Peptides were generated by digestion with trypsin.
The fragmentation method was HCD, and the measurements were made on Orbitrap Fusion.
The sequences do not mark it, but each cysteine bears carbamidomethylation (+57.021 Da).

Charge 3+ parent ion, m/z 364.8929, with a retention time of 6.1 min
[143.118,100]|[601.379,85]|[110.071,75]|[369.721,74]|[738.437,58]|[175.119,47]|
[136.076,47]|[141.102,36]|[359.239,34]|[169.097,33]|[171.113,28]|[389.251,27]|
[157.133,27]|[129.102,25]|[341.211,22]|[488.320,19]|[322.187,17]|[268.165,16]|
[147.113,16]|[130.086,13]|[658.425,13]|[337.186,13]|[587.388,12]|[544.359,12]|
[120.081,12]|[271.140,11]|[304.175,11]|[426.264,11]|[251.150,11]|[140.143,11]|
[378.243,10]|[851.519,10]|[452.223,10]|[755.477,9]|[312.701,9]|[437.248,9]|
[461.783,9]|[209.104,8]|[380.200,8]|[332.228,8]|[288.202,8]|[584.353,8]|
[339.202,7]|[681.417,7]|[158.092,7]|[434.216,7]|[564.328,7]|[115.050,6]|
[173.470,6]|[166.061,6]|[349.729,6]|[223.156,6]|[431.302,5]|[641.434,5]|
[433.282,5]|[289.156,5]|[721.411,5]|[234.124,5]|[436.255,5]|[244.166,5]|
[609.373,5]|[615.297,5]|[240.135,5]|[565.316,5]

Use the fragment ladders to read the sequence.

For precursor m/z 364.8929 and charge 3+: neutral mass 1091.657 Da.

y-ion series, C-terminus onward, starting at 19.018 (water plus a proton):
y1 175.119: +156.101 = R
y2 288.202: +113.083 = L/I
y3 359.239: +71.037 = A
y 601.379: +242.140 = maybe E + L/I, or K + N; order not shown
y 738.437: +137.058 = H
y 851.519: +113.082 = L/I
How far from the last y ion to MH+? 241.15 = maybe L/I + Q; order not shown

Sequence with mass gaps: [241.15 Da]LH[242.140 Da]ALR. Leu and Ile weigh the same, so both are written L.

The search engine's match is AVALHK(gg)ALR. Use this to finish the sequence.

AVA accounts for the 241.15 gap (calc. 241.143).
K(gg) accounts for the 242.140 gap (calc. 242.138).
Total: 1091.656 Da calculated, 1091.657 Da from the precursor.

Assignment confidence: very strong, 99%
Ion assignments: 110.071 (imm H), 143.118 (a2), 158.092 (y1-NH3), 171.113 (b2), 175.119 (y1), 223.156 (int. LH-CO), 251.150 (int. LH), 288.202 (y2), 322.187 (int. ALH), 341.211 (y8^3+), 359.239 (y3), 369.721 (y5^2+), 426.264 (y6^2+), 461.783 (y7^2+), 564.328 (int. ALHK(gg)), 584.353 (y4-NH3), 601.379 (y4), 721.411 (y5-NH3), 738.437 (y5), 851.519 (y6)